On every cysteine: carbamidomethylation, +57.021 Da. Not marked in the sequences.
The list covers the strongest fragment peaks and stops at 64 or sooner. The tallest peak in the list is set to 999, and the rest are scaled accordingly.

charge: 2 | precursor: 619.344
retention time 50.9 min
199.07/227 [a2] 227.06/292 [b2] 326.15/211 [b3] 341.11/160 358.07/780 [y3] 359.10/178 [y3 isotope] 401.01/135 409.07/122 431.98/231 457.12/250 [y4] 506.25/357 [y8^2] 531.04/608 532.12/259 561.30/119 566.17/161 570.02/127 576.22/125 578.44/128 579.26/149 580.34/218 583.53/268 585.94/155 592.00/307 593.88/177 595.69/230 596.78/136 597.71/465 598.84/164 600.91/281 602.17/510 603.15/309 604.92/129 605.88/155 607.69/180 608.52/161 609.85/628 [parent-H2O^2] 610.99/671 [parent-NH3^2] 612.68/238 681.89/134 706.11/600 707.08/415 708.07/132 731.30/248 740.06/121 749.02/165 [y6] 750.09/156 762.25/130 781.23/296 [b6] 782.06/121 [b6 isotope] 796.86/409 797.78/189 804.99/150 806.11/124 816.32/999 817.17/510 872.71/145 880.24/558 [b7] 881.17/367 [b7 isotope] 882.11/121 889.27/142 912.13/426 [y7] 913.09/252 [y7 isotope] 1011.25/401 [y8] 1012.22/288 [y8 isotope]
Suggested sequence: LLVYEYVPNK
Posterior probability: 0.95
Modifications: none
Theoretical neutral mass: 1236.6754 Da
Explained intensity: 37%
Cleavages seen: 5 of 9
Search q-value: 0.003

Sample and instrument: Protein cleavage by trypsin. Ions fragmented via CID. Fragments were measured at unit resolution, so match them within 0.5 m/z.